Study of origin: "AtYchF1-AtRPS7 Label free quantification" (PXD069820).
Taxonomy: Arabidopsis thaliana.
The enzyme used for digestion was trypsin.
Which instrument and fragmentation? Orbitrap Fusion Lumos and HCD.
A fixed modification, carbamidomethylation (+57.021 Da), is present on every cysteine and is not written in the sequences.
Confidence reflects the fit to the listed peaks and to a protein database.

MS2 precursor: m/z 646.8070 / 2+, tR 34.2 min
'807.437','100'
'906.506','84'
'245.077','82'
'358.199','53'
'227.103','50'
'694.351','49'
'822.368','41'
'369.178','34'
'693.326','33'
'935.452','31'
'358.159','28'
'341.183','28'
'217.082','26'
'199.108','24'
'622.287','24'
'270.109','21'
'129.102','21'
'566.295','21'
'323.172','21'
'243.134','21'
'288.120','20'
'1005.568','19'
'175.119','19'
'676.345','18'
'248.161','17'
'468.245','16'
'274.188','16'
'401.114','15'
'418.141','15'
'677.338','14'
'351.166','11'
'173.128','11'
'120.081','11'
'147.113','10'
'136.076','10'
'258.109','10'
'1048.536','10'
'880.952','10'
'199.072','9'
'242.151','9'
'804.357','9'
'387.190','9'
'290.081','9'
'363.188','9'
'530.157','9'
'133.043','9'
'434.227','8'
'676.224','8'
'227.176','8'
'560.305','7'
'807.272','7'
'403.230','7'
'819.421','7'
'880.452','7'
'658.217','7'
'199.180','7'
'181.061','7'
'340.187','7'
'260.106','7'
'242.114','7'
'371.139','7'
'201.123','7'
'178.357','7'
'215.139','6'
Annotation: 147.113 [y1 +K] | 248.161 [y2 +T] | 363.188 [y3 +D] | 434.227 [y4 +A] | 622.287 [y6 +GM] | 693.326 [y7 +A] | 822.368 [y8 +E] | 935.452 [y9 +L] | 1048.536 [y10 +L] | 245.077 [b2 +DE] | 358.159 [b3 +L] | 129.102 [y1-H2O] | 804.357 [y8-H2O] | 217.082 [a2] | 258.109 [internal EAG] | 260.106 [internal AGM]
Assignment: DELLEAGMADTK
Estimated confidence: 99%
PTMs: none
Elemental formula: C53H89N13O22S
Intensity explained: 29%
Bonds covered: 9 of 11
Precursor neutral mass: 1291.599 Da
Order not shown by the fragments: D1-E2, G7-M8
Probable co-eluting peptide: EGTVVLQYEVR, 2+, precursor 646.85. Ions: 175.119 [y1] | 274.188 [y2] | 288.120 [b3] | 387.190 [b4] | 403.230 [y3] | 566.295 [y4] | 694.351 [y5] | 807.437 [y6] | 906.506 [y7] | 1005.568 [y8]